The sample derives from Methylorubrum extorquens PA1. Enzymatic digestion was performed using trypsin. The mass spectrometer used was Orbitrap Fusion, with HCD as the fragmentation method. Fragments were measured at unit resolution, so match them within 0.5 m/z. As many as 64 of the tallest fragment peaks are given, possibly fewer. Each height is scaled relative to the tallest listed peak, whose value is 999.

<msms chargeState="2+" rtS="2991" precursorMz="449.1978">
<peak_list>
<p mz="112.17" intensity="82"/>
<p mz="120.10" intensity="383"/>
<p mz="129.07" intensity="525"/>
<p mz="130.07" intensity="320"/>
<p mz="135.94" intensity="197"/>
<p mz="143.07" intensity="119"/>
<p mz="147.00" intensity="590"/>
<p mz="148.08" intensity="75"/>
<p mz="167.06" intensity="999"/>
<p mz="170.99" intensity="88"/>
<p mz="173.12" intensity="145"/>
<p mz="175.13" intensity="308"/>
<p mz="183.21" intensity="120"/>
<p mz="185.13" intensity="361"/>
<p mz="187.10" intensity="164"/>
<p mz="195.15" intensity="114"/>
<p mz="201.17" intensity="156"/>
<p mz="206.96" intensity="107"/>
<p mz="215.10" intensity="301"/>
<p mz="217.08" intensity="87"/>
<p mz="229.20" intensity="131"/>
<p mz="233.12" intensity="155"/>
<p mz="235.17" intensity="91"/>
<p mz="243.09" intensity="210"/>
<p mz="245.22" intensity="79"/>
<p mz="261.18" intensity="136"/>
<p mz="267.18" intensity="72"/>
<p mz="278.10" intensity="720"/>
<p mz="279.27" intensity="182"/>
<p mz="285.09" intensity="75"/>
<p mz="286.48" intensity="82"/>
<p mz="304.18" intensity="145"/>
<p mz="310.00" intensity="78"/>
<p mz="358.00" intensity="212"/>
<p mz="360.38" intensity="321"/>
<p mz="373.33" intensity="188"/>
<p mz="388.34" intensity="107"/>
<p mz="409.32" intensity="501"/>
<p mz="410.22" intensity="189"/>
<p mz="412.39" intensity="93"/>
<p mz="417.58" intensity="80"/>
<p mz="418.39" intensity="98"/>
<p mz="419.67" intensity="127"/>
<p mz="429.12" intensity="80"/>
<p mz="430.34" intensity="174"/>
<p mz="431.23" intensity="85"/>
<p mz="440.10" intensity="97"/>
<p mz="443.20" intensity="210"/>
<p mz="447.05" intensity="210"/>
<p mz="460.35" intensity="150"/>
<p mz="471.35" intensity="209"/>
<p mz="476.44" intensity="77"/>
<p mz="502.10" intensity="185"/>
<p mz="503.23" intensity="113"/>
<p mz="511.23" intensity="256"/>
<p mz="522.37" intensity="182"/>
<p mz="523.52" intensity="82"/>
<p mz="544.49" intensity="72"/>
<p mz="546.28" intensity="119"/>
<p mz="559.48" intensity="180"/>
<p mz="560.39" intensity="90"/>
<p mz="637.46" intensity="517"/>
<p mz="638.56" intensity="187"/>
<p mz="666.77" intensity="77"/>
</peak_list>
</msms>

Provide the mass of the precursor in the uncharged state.
First m/z − 1.00728, then × 2: 896.381 Da.

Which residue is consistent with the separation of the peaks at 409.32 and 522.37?
Gap: 113.05 | Match: leucine or isoleucine (L/I) | Residue mass: 113.08

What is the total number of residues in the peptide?
Peptide length = 7 residues.

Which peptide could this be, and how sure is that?
EMDLMMK (confidence 99%)

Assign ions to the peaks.
278.10 y2, 147.00 y1, 129.07 y1-H2O, 637.46 y5, 409.32 y3, 243.09 b2-H2O, 471.35 b4-H2O, 410.22 y3 M+1, 638.56 y5 M+1, 522.37 y4, 233.12 a2, 261.18 b2, 523.52 y4 M+1

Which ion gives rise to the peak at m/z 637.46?
m/z 637.46 is due to y5, that is, the last 5 residues (DLMMK), charge 1+.

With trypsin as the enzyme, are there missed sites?
Missed sites: 0.